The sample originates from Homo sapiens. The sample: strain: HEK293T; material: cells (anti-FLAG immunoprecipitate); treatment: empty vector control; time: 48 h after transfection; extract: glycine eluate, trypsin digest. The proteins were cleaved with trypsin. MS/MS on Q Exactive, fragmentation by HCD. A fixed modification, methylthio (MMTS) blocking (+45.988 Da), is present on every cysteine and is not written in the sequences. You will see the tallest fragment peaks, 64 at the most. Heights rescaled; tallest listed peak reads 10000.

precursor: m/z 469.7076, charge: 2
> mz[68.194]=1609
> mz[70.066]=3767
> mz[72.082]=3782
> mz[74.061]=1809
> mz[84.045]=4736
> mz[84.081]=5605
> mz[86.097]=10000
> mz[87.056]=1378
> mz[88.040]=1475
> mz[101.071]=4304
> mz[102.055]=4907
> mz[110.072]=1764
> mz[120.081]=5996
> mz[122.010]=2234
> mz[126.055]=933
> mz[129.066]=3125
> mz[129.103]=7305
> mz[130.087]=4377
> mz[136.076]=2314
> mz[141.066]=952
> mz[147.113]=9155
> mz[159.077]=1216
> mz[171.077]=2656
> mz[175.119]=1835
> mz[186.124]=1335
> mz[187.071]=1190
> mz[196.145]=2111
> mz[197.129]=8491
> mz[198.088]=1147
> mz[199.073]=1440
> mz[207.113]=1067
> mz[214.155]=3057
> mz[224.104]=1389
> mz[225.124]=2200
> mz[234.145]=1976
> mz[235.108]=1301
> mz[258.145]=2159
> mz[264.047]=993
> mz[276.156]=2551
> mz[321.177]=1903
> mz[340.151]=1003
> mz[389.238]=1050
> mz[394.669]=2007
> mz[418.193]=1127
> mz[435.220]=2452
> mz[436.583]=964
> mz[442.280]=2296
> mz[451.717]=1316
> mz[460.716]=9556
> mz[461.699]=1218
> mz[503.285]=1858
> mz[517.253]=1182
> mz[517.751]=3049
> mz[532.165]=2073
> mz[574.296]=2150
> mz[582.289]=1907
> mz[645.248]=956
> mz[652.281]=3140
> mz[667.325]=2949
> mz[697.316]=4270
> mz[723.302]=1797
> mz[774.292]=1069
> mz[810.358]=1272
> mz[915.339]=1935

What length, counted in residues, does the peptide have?
8 amino acid residues.

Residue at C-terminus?
The residue is lysine (K).

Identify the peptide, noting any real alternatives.
- QSACNLEK | firm, 99%

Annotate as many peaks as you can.
m/z 86.097: L/I immonium
m/z 147.113: y1
m/z 129.103: y1-H2O
m/z 84.081: K-NH3 immonium
m/z 102.055: E immonium
m/z 84.045: E-H2O immonium
m/z 130.087: y1-NH3
m/z 101.071: a1
m/z 652.281: y5
m/z 276.156: y2
m/z 258.145: y2-H2O
m/z 532.165: b5-H2O
m/z 503.285: y4
m/z 723.302: y6
m/z 199.073: b2-NH3
m/z 87.056: N immonium
m/z 810.358: y7
m/z 198.088: b2-H2O
m/z 774.292: b7-H2O
m/z 389.238: y3
m/z 645.248: b6-H2O
Probably mixed in: QLDFNSSK (2+, m/z 469.73): y2 234.145, y3 321.177, y4 435.220, y5 582.289, y6 697.316